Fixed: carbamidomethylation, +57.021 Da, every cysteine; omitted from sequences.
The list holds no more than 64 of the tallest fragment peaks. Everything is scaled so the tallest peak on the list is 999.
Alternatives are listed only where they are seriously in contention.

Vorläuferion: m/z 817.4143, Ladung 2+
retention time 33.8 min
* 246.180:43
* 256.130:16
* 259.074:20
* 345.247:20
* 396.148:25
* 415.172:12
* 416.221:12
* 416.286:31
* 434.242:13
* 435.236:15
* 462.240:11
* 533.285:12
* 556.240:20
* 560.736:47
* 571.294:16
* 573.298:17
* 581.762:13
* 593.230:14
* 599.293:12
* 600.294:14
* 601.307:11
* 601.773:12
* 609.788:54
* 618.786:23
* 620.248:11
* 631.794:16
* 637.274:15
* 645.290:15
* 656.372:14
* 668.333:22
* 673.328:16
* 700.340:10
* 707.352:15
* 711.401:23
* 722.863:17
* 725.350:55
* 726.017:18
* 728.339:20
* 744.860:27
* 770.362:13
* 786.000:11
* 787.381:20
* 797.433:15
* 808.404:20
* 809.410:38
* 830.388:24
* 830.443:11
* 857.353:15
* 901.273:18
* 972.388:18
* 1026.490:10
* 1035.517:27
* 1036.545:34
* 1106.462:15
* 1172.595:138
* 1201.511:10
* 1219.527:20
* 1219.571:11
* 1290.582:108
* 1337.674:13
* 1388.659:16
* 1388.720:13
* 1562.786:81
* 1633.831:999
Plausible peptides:
  AINYHEEDFVAVVK	0.99
Mods: none; Molecular formula: C75H112N18O23; Theoretical neutral mass: 1632.8148 Da; Share of listed intensity explained: 25%; Backbone bonds with an ion: 10 of 13; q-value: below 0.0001; Protein: Alcohol dehydrogenase, zinc-containing (BruAb1_1723, Q57BE2); Species: Brucella abortus; Observed mass: 1632.814 Da; Residues whose order the peaks leave open: E7-D8, F9-V10, V13-K14
Identified fragments: y2 at 246.180; y3 at 345.247; int. HEE at 396.148; int. NYH at 415.172; y4 at 416.286; a4 at 434.242; b4 at 462.240; a5 at 571.294; b5 at 599.293; b11(2+) at 645.290; y11(2+) at 668.333; a6 at 700.340; y12(2+) at 725.350; b6 at 728.339; prec-H2O(2+) at 808.404; b8 at 972.388; y9 at 1035.517; y10 at 1172.595; b10-NH3 at 1201.511; b12 at 1388.659; y13 at 1562.786

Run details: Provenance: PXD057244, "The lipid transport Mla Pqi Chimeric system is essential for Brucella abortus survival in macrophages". The sample under study is from Brucella abortus. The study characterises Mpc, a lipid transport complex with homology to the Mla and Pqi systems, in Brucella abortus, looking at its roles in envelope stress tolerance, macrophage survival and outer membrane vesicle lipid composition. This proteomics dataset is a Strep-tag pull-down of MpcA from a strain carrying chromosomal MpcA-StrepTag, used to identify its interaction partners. Conditions of this sample: material: cell lysate; extract: Strep-tag affinity pull-down of MpcA (MagStrep XT beads). For digestion, trypsin was used. These spectra were measured on timsTOF Pro.